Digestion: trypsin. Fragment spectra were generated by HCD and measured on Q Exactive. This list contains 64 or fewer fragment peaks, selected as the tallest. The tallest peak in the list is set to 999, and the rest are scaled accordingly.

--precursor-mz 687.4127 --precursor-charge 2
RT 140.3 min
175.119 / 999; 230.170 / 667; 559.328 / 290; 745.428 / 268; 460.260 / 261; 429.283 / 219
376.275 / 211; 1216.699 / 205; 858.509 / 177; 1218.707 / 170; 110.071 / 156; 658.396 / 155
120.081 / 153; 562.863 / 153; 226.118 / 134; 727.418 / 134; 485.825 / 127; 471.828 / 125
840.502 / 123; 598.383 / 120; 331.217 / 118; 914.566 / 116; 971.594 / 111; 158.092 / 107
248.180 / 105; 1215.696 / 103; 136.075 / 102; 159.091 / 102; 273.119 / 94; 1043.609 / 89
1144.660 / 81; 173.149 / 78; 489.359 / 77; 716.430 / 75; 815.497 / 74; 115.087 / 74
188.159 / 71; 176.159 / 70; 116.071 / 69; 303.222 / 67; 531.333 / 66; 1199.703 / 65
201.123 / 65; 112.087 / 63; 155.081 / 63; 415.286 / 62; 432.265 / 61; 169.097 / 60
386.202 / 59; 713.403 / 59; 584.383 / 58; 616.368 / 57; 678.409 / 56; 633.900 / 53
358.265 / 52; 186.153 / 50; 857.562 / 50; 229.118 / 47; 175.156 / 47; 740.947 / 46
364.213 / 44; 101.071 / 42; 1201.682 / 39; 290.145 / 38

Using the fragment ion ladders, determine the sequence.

For the precursor at m/z 687.4127 in charge state 2+, the neutral mass is 1372.811 Da.

We read the y series from the C-terminus, starting from water plus a proton (19.018):
y1 175.119: +156.101 = R
y2 290.145: +115.026 = D
y(n) 716.430: +426.285 = a gap (residues unknown)
y(n) 815.497: +99.067 = V
y(n) 914.566: +99.069 = V
y(n) 1043.609: +129.043 = E
Remaining mass between the last y ion and MH+: 330.21 = T with the terminal +229.16

Reading the b ions from the N-terminus, with a proton (1.007) as the start:
b1 331.217: +330.210 = T with the terminal +229.16
b2 460.260: +129.043 = E
b3 559.328: +99.068 = V
b4 658.396: +99.068 = V
b5 745.428: +87.032 = S
b6 858.509: +113.081 = L/I
b7 971.594: +113.085 = L/I
b9 1199.703: +228.109 = a gap consistent with D + L/I, or E + V, or M + P
Whole peptide (MH+, less water) minus the last b ion: 156.10 = R

From b 971.594, y 290.145 and the neutral mass: 113.09 = L/I

It matches [TMT6plex]-TEVVSLLLDR, which is 1372.813 Da by calculation. The ladders do not distinguish L from I.

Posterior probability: 0.99
Labelled peaks: Imm-R-NH3 at 112.09, y1-NH3 at 158.09, y1 at 175.12, int. SL at 201.12, int. EV at 229.12, tag ion at 230.17, y2-NH3 at 273.12, y2 at 290.15, a1 at 303.22, b1 at 331.22, y3-NH3 at 386.20, a2 at 432.27, b2 at 460.26, a3 at 531.33, b3 at 559.33, b4 at 658.40, parent-H2O^2+ at 678.41, y6 at 716.43, b5-H2O at 727.42, b5 at 745.43, y7 at 815.50, b6-H2O at 840.50, b6 at 858.51, y8 at 914.57, b7 at 971.59, y9 at 1043.61, b9 at 1199.70